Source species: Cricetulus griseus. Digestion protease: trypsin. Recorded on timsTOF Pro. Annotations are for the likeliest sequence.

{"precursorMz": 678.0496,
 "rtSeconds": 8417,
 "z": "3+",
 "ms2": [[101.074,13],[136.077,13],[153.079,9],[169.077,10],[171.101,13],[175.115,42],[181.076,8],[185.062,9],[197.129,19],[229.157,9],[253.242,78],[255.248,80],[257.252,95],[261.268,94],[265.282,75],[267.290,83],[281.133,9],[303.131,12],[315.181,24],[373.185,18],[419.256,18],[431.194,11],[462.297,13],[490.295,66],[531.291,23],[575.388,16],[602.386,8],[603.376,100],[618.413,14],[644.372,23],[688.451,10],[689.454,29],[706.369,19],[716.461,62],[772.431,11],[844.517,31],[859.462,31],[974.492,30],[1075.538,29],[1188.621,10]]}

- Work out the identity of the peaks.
  y5 531.29
y6 644.37
y7 772.43
y8 859.46
y9 974.49
y10 1075.54
y11 1188.62
b1 419.26
b2 490.30
b3 603.38
b4 716.46
b5 844.52
a2 462.30
a3 575.39

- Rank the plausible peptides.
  {"[+304.2071]-NALLQLTDSQIADVAR": "almost certain"}

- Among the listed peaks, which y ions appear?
  y5, y6, y7, y8, y9, y10 and y11.

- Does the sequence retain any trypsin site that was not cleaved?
  Missed cleavages: none.

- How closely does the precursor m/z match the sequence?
  Taking 678.0501 as the calculated m/z, the error equals -0.8 ppm.